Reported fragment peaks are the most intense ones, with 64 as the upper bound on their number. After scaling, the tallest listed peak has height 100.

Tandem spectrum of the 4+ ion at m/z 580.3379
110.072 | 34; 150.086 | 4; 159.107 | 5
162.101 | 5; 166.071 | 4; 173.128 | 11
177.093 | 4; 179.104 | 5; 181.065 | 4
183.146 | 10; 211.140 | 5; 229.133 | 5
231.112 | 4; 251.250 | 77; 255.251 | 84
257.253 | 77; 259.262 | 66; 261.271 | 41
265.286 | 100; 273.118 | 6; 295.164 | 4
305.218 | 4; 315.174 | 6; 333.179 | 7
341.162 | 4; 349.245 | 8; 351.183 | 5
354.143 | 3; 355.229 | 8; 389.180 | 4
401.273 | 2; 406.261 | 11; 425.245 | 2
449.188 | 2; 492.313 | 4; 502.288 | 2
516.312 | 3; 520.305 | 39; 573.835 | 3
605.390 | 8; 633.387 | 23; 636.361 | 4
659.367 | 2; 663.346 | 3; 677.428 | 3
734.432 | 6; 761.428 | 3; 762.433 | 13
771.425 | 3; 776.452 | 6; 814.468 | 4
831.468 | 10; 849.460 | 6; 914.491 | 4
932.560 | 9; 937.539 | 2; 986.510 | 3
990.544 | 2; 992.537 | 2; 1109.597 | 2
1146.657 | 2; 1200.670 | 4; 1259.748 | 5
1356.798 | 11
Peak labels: [(932.560, "y5"), (1146.657, "y7 +VD"), (573.835, "y7^2"), (1259.748, "y8 +L"), (1356.798, "y9 +P"), (406.261, "b1 +(tmtpro)-T"), (520.305, "b2 +N"), (633.387, "b3 +L"), (762.433, "b4 +E"), (849.460, "b5 +S"), (677.428, "y3-17"), (502.288, "b2-18"), (831.468, "b5-18"), (492.313, "a2"), (605.390, "a3"), (354.143, "int. DTH"), (663.346, "int. PLVDTH"), (110.072, "Imm-H")]
Matches:
- (tmtpro)-TNLESLPLVDTHSK(tmtpro)R: very high
Error: -1.1 ppm | Intensity explained: 23% | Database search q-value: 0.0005 | Protein match: Vimentin (VIM, P48670) | Location: 408-422 | Taxon: Cricetulus griseus | Observed mass: 2317.322 Da | Peptide ends: one end was not made by the enzyme

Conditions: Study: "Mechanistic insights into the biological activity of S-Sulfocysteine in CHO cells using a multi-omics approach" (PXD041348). Organism of origin: Cricetulus griseus. Recorded for this sample: run type: fraction series; strain: CHO-K1 GS; material: cells; extract: tryptic peptides, high pH reversed-phase fraction; fraction: fraction 3. Digested with trypsin. Acquisition was done on timsTOF Pro.